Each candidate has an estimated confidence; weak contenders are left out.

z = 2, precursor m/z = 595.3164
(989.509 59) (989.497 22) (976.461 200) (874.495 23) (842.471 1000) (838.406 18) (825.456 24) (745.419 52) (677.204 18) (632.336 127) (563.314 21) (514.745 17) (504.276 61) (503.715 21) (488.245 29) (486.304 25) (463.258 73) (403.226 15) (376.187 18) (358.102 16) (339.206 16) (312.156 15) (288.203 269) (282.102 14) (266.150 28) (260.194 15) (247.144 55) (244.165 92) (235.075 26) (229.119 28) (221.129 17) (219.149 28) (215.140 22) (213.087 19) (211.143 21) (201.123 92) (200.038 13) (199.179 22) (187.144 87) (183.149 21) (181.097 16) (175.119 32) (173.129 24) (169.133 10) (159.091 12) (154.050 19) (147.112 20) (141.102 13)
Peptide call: ISM[Oxidation]PLQTDLR, very strong
Modifications: oxidation on M3
Elemental formula: C50H88N14O17S
Calculated mass: 1188.6173 Da
Backbone bonds with an ion: 8 of 9
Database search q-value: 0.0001
Measured neutral mass: 1188.618 Da
Peptide ends: one end was not made by the enzyme
Peak labels:
- y1, 175.119
- y2, 288.203
- y3, 403.226
- y4, 504.276
- y5, 632.336
- y6, 745.419
- y7, 842.471
- y8, 989.509
- b2, 201.123
- a2, 173.129
- precursor-CH4SO++, 563.314
- internal-PL-CO, 183.149
- internal-PL, 211.143
- internal-DL, 229.119
- internal-SM[Oxidation], 235.075

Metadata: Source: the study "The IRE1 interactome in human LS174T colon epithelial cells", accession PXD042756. Material from Homo sapiens was analysed. The sample: strain: LS174T; material: colon epithelial cell line. Proteolytic enzyme: trypsin. Mass spectrometer used: Q Exactive. Charge deconvolution was applied to those fragments whose charge was readable.